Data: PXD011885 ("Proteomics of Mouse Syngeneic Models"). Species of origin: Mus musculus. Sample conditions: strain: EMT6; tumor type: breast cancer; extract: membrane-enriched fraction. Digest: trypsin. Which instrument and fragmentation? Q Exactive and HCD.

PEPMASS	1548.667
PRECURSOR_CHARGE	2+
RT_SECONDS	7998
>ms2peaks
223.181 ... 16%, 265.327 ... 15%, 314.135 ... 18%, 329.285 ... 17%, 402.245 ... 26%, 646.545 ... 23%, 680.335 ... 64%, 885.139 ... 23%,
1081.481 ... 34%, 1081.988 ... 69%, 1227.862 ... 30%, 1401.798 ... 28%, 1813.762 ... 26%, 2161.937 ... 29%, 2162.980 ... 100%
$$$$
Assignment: AASPSEMTC[Carbamidomethyl]PPGWEWEDDAWIYDINR [uncertain]
Neutral mass: 3095.319 Da
Fragment matches:
314.135	int PSE
402.245	y3
680.335	y5
1081.481	y17^2
1081.988	y17^2 isotope
2161.937	y17